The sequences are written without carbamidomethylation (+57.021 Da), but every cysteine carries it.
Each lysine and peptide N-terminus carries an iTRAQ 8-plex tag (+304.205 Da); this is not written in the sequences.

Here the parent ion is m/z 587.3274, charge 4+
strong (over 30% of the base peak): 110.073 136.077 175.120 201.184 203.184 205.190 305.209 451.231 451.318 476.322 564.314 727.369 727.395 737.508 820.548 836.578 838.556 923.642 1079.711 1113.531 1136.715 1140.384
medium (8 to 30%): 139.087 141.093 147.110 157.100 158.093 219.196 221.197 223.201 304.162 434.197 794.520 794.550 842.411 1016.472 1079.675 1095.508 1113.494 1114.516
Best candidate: KTIQGPPSSDYIFER
Estimated confidence: 99%
Mods: only the fixed ones
Elemental formula: C92[13C]14H168N26[15N]2O31
Mass error: -1.5 ppm
Share of listed intensity explained: 61%
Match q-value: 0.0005
Residues the ladder does not order: none
Peaks accounted for: 136.077 (immonium Y), 158.093 (y1-NH3), 175.120 (y1), 304.162 (y2), 434.197 (y3-NH3), 451.231 (y3), 476.322 (b3++), 564.314 (y4), 727.369 (y5), 737.508 (b1), 820.548 (b2-H2O), 838.556 (b2), 842.411 (y6), 923.642 (a3), 1016.472 (y8), 1079.711 (b4), 1095.508 (y9-H2O), 1113.531 (y9), 1136.715 (b5)

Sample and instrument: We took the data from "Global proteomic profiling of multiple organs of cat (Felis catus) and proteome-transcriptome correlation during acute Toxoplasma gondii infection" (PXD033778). Species: Felis catus. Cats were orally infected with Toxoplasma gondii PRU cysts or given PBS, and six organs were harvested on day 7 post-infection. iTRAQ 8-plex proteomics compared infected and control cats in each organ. Sample conditions: time: 7 days post-infection. Protease used: trypsin. Source instrument: TripleTOF 5600.